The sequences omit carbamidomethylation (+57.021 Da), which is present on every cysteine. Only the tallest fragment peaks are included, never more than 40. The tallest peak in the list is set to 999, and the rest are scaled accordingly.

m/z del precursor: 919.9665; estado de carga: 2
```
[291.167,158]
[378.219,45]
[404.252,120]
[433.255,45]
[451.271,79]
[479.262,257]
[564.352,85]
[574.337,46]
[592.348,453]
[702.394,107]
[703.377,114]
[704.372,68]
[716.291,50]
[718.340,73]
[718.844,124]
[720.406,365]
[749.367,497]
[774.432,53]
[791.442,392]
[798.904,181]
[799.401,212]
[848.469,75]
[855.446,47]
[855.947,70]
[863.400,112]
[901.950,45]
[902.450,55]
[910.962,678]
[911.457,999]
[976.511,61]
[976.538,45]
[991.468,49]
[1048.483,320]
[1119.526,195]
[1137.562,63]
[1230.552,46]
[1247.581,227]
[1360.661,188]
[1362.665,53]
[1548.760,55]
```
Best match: EIVHLQAGQCGNQIGSK
Assignment confidence: 50%
Runners-up: EIVHIQAGQCGNQIGSK (prob. 50%)
The sequence fits with Ile and with Leu.
Precursor neutral mass: 1837.918 Da
Annotation, assuming the first: 291.167 (y3), 404.252 (y4), 479.262 (b4), 564.352 (a5), 574.337 (b5-H2O), 592.348 (b5), 702.394 (b6-H2O), 703.377 (y7), 718.340 (b13^2), 718.844 (b13^2 isotope), 720.406 (b6), 749.367 (y14^2), 791.442 (b7), 798.904 (y15^2), 799.401 (y15^2 isotope), 848.469 (b8), 855.446 (y16^2), 855.947 (y16^2 isotope), 863.400 (y8), 910.962 (p-H2O^2), 911.457 (p-NH3^2), 976.511 (b9), 991.468 (y9), 1048.483 (y10), 1119.526 (y11), 1230.552 (y12-NH3), 1247.581 (y12), 1360.661 (y13), 1548.760 (b14)

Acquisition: The sample was sourced from Adineta vaga. Conditions of this sample: material: whole animal soluble protein extract. Digestion enzyme: trypsin. The experiment used timsTOF Pro as its mass spectrometer.